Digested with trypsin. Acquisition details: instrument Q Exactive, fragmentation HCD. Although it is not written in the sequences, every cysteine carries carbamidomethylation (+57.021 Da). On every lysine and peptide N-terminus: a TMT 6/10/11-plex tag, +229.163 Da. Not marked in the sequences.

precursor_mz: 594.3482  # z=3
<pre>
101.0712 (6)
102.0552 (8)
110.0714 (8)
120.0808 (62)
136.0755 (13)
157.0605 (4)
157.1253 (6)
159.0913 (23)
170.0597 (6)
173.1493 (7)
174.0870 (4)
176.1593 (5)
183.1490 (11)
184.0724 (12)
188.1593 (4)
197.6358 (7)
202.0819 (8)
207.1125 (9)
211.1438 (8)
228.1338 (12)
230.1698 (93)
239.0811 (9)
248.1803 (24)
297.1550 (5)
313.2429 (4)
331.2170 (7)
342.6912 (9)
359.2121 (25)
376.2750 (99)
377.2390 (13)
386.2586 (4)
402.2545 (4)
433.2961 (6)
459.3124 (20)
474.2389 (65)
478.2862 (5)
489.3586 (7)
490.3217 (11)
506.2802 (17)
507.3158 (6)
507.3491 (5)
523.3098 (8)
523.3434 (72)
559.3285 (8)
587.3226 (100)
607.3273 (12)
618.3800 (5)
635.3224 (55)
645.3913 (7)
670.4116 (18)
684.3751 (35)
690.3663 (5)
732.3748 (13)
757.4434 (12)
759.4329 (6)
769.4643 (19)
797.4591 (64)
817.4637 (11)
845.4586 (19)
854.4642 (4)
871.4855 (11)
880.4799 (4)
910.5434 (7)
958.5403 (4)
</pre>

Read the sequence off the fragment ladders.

The precursor has m/z 594.3482 and charge 3+, which gives a neutral mass of 1780.023 Da.

The y series is read from the C-terminus and starts from water plus a proton (19.018):
y1 376.2750: +357.2572 = K(+229.16)
y2 523.3434: +147.0684 = F
y3 670.4116: +147.0682 = F
y4 757.4434: +87.0318 = S
y5 871.4855: +114.0421 = N
What remains between the final y ion and the whole peptide (MH+)? 909.54 = a gap, left open

b ladder, read from the N-terminal end, beginning with a proton (1.007):
b1 359.2121: +358.2048 = E with the terminal +229.16
b2 474.2389: +115.0268 = D
b3 587.3226: +113.0837 = L/I
b4 684.3751: +97.0525 = P
b5 797.4591: +113.0840 = L/I
b6 910.5434: +113.0843 = L/I

The peptide matched here is EDLPIINSFFK; its mass is calculated as 1780.018 Da. Note that the steps do not separate L from I.

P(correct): 99%
Matched peaks:
102.0552	imm E
120.0808	imm F
174.0870	internal NS-CO
183.1490	internal LP-CO
184.0724	internal NS-H2O
202.0819	internal NS
211.1438	internal LP
228.1338	internal IN
230.1698	whole tag
331.2170	a1+
359.2121	b1+
376.2750	y1+
474.2389	b2+
523.3434	y2+
559.3285	a3+
587.3226	b3+
645.3913	y9-H2O++
670.4116	y3+
684.3751	b4+
757.4434	y4+
769.4643	a5+
797.4591	b5+
854.4642	y5-NH3+
871.4855	y5+
910.5434	b6+